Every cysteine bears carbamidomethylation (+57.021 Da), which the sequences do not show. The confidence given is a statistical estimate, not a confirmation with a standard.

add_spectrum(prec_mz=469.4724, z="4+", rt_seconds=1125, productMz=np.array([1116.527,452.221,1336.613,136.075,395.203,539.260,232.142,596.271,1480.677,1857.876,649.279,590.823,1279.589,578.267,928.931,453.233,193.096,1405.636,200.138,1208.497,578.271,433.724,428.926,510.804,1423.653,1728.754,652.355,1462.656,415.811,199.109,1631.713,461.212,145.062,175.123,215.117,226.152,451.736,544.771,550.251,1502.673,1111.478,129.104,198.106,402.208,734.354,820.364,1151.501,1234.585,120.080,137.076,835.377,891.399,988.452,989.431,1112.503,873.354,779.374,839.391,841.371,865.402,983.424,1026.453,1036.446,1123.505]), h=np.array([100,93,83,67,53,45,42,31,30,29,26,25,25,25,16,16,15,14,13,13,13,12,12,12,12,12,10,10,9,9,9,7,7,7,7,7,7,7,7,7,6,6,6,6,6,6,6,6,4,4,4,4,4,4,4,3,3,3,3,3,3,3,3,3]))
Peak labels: 232.142 [y2 +GR], 395.203 [y3 +Y], 198.106 [y3++], 452.221 [y4 +G], 539.260 [y5 +S], 596.271 [y6 +G], 226.152 [b2 +KP], 402.208 [b6++], 1116.527 [b9 +PSE], 1279.589 [b10 +Y], 1336.613 [b11 +G], 1423.653 [b12 +S], 1480.677 [b13 +G], 215.117 [y2-NH3], 578.267 [y6-H2O], 1502.673 [y13-H2O], 1631.713 [y14-H2O], 1728.754 [y15-H2O], 550.251 [b9-NH3++], 1405.636 [b12-H2O], 1462.656 [b13-H2O], 145.062 [internal-GS], 136.075 [immonium Y]
Proposed peptide: KPEYERPSEYGSGYGR
Certainty: 99%
PTMs: none; Theoretical neutral mass: 1873.8595 Da; Error: +0.5 ppm; Share of listed intensity explained: 67%; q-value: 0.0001; Observed mass: 1873.860 Da; Stretches of unproven order: K1-P2, E3-R6, P7-E9, G15-R16

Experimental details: The sample was taken from Actinidia chinensis. EVs pelleted by ultracentrifugation (100000 g) from germination medium, lysed in RIPA, S-trap trypsin digestion, RP-HPLC (C18 microflow) on TripleTOF 6600+, data-dependent acquisition (Top 30). The sample: material: extracellular vesicles from pollen; treatment: germinated pollen; medium: germination medium (10% sucrose, boric acid, calcium nitrate). Protease: trypsin. Acquisition instrument: TripleTOF 6600.